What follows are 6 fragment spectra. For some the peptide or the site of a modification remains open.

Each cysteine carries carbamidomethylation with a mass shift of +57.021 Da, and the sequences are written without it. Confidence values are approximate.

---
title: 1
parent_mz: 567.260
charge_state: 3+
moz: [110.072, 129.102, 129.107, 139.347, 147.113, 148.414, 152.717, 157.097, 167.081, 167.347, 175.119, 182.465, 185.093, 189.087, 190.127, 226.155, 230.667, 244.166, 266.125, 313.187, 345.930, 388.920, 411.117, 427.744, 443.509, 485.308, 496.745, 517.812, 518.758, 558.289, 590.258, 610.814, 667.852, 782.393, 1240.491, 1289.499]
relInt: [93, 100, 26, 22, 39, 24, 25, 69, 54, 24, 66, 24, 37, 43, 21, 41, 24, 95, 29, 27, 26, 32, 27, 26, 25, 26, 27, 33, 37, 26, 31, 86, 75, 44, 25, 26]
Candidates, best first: no reliable match

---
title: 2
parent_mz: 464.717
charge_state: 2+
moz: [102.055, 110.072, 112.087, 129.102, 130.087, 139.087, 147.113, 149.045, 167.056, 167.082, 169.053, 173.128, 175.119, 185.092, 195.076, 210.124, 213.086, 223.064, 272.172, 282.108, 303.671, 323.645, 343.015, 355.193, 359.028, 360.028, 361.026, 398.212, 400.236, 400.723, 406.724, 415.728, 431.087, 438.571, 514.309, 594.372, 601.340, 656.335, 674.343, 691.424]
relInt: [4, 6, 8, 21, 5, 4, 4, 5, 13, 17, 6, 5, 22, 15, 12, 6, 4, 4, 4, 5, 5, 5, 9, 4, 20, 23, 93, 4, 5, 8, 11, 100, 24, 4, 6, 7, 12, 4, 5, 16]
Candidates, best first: unidentified

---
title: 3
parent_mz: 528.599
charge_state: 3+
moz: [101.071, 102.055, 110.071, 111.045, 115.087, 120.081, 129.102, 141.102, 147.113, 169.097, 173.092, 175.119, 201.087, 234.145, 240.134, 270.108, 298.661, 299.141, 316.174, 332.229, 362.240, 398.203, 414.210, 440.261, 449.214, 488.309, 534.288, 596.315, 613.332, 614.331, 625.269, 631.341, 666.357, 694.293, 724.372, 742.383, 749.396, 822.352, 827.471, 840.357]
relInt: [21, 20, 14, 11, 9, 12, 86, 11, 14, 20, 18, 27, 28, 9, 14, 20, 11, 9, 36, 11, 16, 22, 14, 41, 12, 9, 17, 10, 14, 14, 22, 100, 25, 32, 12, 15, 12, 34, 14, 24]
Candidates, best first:
1. RSS[+79.9663]TLSQLPGDKSK 35%
2. RS[+79.9663]STLSQLPGDKSK 30%
3. RSST[+79.9663]LSQLPGDKSK 30%
Explained peaks (top candidate): {"101.071": "Q immonium", "129.102": "y1-H2O", "147.113": "y1", "234.145": "y2", "270.108": "int PGD", "316.174": "y6++", "362.240": "y3", "398.203": "int PGDK", "414.210": "b4-H3PO4", "534.288": "y5", "613.332": "y6-H2O", "614.331": "b6-H3PO4", "625.269": "b5", "631.341": "y6", "694.293": "b6-H2O", "742.383": "b7-H3PO4", "822.352": "b7-H2O", "840.357": "b7"}

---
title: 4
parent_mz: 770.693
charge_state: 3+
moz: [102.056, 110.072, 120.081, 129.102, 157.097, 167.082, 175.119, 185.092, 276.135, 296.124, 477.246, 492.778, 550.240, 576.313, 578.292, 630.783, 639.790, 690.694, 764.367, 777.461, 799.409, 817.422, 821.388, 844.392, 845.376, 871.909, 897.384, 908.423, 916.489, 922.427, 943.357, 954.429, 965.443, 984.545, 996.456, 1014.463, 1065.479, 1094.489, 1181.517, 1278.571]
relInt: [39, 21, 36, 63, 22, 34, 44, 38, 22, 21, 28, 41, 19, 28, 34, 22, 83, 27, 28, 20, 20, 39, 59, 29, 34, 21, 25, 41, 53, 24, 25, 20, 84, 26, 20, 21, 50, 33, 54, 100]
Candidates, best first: no peptide assigned

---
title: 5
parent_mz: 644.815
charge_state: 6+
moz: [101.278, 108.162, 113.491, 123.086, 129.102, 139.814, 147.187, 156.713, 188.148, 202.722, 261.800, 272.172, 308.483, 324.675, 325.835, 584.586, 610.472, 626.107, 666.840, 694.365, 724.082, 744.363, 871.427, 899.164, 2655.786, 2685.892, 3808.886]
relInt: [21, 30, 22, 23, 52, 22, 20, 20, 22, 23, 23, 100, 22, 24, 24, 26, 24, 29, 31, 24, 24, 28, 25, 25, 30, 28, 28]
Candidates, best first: unassigned

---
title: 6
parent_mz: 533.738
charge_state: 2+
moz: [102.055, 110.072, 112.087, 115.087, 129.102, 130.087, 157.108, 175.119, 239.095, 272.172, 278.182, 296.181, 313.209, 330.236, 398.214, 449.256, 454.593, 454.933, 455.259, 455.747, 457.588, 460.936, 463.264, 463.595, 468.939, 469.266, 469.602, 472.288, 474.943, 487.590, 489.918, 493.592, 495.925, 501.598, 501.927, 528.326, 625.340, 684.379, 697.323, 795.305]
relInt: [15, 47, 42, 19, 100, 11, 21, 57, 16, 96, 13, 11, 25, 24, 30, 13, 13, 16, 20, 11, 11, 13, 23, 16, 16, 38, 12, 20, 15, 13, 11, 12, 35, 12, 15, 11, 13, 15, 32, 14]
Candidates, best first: no confident match

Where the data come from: The sample originates from Homo sapiens. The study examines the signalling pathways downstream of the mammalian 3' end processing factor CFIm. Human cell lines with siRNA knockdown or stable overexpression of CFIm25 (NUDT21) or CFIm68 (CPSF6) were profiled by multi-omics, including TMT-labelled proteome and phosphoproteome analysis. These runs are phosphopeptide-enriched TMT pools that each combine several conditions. The experiment used Q Exactive HF as its mass spectrometer.